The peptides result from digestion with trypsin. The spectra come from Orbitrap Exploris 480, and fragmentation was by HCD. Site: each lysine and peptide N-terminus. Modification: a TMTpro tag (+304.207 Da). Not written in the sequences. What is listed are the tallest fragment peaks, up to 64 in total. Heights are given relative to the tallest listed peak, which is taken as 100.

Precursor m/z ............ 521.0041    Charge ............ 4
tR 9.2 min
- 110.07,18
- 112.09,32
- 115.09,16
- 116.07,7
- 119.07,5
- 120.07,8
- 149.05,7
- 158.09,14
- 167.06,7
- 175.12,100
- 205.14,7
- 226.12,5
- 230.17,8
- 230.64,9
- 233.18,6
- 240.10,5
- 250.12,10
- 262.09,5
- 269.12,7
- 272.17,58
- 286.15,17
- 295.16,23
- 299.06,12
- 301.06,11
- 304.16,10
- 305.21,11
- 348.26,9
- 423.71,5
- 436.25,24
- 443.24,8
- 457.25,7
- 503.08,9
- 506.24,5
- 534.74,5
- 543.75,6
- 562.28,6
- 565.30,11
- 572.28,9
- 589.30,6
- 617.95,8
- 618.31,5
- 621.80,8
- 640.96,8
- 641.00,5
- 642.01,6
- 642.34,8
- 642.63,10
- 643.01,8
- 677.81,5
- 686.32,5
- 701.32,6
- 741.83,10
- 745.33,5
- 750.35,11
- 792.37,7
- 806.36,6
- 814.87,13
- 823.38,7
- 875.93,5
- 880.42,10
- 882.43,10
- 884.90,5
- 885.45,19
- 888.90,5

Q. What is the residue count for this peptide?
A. Number of residues: 13.

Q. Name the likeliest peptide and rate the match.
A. MEQERQEQEERER (confidence 99%)

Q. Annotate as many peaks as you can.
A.
- 175.12: y1
- 112.09: immonium R-NH3
- 436.25: b1
- 295.16: y4^2
- 286.15: y2-H2O
- 158.09: y1-NH3
- 814.87: y12-NH3^2
- 750.35: y11-NH3^2
- 565.30: b2
- 305.21: intact tag
- 304.16: y2
- 880.42: b11-H2O^2
- 230.64: y3^2
- 572.28: y4-NH3
- 621.80: y9-NH3^2
- 443.24: y3-NH3
- 823.38: y12^2
- 589.30: y4
- 543.75: y8-NH3^2
- 701.32: y5-NH3
- 506.24: y11^3
- 618.31: b7^2
- 423.71: y6^2
- 686.32: y10-NH3^2

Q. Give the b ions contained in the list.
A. b1, b2 and b7.

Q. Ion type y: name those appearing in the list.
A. y1, y2, y3, y4, y6, y11 and y12.